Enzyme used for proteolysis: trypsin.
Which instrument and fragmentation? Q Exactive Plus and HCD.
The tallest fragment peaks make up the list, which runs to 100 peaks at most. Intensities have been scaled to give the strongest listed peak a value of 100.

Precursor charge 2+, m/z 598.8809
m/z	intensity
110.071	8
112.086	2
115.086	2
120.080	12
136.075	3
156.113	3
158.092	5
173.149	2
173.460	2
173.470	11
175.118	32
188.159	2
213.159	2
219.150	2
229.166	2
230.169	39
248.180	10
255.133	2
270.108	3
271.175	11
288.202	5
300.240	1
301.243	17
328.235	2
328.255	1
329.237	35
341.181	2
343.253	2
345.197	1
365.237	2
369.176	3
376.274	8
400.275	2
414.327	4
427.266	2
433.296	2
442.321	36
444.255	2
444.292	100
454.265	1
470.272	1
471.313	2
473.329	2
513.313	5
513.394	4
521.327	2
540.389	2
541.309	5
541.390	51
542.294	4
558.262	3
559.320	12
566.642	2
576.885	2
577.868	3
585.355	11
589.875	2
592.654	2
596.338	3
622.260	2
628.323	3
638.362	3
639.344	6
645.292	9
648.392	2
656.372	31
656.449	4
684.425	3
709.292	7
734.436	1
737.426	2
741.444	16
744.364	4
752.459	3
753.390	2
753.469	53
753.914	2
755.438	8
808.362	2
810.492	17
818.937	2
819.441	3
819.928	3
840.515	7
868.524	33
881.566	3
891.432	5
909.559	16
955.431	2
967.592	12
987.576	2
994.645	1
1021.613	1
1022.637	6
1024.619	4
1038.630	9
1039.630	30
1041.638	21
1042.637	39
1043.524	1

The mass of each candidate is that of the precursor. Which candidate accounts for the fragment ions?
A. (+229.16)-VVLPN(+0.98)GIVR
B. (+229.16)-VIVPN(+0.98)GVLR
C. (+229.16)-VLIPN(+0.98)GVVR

Final answer: B, (+229.16)-VIVPN(+0.98)GVLR.

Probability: 99%
Fragment matches: y1 at 175.12; y2 at 288.20; y4 at 444.29; y5 at 559.32; y6 at 656.37; y7 at 755.44; y8 at 868.52; b1 at 329.24; b2 at 442.32; b3 at 541.39; b5 at 753.47; b6 at 810.49; b7 at 909.56; b8 at 1022.64; y1-NH3 at 158.09; y2-NH3 at 271.18; y4-NH3 at 427.27; y5-NH3 at 542.29; y6-NH3 at 639.34; a1 at 301.24; a2 at 414.33; a3 at 513.39; a7 at 881.57; a8 at 994.65; precursor-H2O++ at 589.88; internal IV at 213.16; internal PN(+0.98)G at 270.11; internal VPN(+0.98)G at 369.18; imm R-NH3 at 112.09; whole tag at 230.17